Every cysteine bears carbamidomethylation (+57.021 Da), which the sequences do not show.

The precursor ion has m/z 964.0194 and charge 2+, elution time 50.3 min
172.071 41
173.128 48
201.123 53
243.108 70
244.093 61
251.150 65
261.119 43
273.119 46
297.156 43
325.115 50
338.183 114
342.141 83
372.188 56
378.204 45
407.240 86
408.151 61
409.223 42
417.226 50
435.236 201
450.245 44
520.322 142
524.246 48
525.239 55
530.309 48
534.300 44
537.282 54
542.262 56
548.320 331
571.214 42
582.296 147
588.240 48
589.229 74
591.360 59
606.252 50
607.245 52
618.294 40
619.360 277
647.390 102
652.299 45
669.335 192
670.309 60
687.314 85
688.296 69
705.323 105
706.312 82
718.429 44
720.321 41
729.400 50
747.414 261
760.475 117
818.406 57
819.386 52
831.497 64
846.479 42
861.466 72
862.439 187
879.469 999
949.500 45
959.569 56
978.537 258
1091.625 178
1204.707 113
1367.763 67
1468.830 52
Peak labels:
172.071 → int. NG
173.128 → a2
201.123 → b2
243.108 → y2-H2O
244.093 → y2-NH3
251.150 → int. HL
261.119 → y2
273.119 → int. TNG
297.156 → b3-H2O
338.183 → int. LSH
372.188 → b4
378.204 → int. TYI
409.223 → int. SHLA
435.236 → int. PLSH
450.245 → int. HLAQ
542.262 → b6-H2O
548.320 → int. PLSHL
582.296 → y5
619.360 → int. PLSHLA
652.299 → y6-NH3
669.335 → y6
705.323 → b7-H2O
706.312 → b7-NH3
818.406 → b8-H2O
819.386 → b8-NH3
861.466 → y8-H2O
862.439 → y8-NH3
879.469 → y8
949.500 → b9
978.537 → y9
1091.625 → y10
1204.707 → y11
1367.763 → y12
1468.830 → y13
Top candidate: VTNGSTYILVPLSHLAQN, near certain, 99%
Calculated mass: 1926.0211 Da; Precursor error: +1.6 ppm; Bond coverage: 11 of 17; Order not shown by the fragments: V1-T2, N3-G4, P11-L12, H14-A16, Q17-N18

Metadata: The spectra were recorded with HCD fragmentation. The sample consists of synthetic peptides.